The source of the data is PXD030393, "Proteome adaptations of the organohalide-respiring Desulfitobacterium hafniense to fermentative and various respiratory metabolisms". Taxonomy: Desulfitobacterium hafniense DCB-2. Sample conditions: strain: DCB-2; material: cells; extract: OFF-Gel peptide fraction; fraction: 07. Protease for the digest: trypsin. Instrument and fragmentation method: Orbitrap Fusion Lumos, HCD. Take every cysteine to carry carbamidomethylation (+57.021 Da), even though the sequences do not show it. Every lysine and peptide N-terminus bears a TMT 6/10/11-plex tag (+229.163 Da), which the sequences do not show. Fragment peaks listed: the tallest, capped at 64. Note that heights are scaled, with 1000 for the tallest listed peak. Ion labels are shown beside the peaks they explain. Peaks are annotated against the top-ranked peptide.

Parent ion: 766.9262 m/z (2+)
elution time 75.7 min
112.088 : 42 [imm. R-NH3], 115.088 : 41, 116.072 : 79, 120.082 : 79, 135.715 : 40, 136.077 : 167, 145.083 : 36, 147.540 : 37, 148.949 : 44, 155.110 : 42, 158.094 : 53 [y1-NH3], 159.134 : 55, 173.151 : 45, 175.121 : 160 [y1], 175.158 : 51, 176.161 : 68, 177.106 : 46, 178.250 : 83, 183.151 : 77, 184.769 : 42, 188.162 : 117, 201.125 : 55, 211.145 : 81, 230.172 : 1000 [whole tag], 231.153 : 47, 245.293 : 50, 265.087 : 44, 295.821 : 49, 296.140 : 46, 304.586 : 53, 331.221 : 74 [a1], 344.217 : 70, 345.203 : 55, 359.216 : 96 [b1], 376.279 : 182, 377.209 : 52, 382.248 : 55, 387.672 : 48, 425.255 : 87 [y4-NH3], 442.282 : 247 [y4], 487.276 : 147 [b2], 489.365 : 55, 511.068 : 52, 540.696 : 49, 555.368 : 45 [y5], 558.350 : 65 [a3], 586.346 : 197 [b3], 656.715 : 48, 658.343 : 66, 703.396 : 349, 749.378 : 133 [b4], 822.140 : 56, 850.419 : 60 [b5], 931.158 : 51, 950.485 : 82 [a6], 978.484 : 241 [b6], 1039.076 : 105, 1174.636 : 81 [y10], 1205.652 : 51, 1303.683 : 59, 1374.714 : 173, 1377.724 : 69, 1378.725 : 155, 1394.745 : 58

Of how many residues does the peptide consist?
Residue count: 11.

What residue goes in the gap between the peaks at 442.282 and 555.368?
The gap is 113.086, which matches leucine or isoleucine (L/I), residue mass 113.084.

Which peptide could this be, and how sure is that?
EQVM(diox)TQIPLGR, probable, 90%

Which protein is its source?
3-oxoacyl-[acyl-carrier-protein] reductase (Dhaf_3817, B8FRS3), residues 202 to 212.

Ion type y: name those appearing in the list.
y1, y4, y5 and y10.